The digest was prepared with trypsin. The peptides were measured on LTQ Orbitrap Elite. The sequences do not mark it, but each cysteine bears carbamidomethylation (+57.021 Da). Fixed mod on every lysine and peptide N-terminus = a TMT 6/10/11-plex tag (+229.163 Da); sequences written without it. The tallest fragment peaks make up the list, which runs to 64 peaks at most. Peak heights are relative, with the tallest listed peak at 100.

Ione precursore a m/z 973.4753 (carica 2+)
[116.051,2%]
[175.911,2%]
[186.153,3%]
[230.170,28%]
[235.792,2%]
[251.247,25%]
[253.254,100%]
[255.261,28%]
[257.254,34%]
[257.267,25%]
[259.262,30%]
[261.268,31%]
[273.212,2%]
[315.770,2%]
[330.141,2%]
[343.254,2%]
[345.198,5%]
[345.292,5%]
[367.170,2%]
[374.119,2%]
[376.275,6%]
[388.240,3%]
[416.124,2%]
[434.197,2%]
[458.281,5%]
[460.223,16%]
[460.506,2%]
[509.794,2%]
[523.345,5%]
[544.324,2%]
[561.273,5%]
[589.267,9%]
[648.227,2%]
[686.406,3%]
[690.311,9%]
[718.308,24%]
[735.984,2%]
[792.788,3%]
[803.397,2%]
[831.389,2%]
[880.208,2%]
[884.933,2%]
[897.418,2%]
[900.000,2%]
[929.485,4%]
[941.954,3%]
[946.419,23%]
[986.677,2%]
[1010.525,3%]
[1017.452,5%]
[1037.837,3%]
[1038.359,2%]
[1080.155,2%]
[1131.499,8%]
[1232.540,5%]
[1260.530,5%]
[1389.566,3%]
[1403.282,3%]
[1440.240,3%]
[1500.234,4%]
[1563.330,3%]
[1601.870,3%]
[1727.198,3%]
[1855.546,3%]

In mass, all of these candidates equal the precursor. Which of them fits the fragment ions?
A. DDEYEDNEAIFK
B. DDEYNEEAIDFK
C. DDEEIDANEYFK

(C)

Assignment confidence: 0.99
Peaks accounted for: 230.17 is tag ion, 345.20 is b1, 374.12 is internal DEE, 376.28 is y1, 460.22 is b2, 523.35 is y2, 561.27 is a3, 589.27 is b3, 686.41 is y3, 690.31 is a4, 718.31 is b4, 803.40 is a5, 831.39 is b5, 929.49 is y5, 946.42 is b6, 1017.45 is b7, 1131.50 is b8, 1232.54 is a9, 1260.53 is b9